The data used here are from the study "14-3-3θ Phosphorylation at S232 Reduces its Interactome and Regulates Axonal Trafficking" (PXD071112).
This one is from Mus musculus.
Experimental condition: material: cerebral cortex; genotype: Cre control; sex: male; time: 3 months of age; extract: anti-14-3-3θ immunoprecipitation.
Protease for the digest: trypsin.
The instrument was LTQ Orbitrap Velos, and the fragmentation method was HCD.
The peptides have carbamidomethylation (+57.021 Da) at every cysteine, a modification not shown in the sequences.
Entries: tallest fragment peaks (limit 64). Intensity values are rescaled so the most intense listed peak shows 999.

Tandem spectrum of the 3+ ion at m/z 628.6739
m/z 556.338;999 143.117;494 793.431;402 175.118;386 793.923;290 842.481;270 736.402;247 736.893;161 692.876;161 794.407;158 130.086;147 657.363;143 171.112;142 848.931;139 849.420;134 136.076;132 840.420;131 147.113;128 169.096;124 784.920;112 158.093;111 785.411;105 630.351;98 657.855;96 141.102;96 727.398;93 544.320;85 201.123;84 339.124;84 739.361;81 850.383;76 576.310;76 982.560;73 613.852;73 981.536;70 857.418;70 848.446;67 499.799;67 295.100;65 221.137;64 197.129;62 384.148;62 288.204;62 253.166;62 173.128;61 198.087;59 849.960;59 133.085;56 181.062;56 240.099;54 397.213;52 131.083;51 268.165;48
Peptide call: GLQNSASDLRGQLQQLR
Confidence: 99%
Lower-ranked matches: none close
Mods: none
Error: +1.4 ppm
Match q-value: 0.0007
From protein: SRC kinase signaling inhibitor 1 (Srcin1, Q9QWI6)
Protein positions: 723-739
Species: Mus musculus
Order not shown by the fragments: G1-L2, G11-L13
Annotated peaks: 175.118 [y1], 288.204 [y2], 544.320 [y4], 842.481 [y7], 499.799 [y8^2+], 556.338 [y9^2+], 613.852 [y10^2+], 657.363 [y11^2+], 692.876 [y12^2+], 736.402 [y13^2+], 793.431 [y14^2+], 171.112 [b2], 158.093 [y1-NH3], 727.398 [y13-H2O^2+], 784.920 [y14-NH3^2+], 848.446 [y15-H2O^2+], 848.931 [y15-NH3^2+], 143.117 [a2]